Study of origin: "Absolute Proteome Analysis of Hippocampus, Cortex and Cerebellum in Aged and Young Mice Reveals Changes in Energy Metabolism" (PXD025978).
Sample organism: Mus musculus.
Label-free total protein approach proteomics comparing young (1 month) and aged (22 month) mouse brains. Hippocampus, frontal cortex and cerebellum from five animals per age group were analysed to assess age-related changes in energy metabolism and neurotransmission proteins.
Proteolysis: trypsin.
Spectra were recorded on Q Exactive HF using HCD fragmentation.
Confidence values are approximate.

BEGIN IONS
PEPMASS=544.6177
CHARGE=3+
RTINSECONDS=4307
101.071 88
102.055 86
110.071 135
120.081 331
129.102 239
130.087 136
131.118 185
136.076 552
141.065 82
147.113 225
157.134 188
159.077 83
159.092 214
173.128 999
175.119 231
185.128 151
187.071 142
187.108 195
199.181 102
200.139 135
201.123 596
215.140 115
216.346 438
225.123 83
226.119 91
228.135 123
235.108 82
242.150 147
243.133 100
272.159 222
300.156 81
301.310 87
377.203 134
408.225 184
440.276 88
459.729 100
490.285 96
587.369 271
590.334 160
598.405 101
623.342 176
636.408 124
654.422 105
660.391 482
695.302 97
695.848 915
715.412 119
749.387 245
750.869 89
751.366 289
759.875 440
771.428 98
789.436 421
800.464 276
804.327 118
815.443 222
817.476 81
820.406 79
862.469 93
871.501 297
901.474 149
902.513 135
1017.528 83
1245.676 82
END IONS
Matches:
  IQSMRDQADWLLR, 0.90
Elemental formula: C70H114N22O21S
Mass error: +3.9 ppm
Share of listed intensity explained: 22%
Cleavages seen: 4 of 12
Peak identities:
175.119,y1
587.369,y4
695.848,y11^2+
759.875,y12^2+
242.150,b2
750.869,y12-H2O^2+
751.366,y12-NH3^2+
225.123,b2-NH3
300.156,b5-NH3^2+
101.071,imm(Q)
159.092,imm(W)
Further peaks fit a co-eluting peptide: KLTPITYPQGLAMAK/3 at m/z 544.64, with y1 147.113, y6 590.334, b6 654.422, y8 815.443, b7 817.476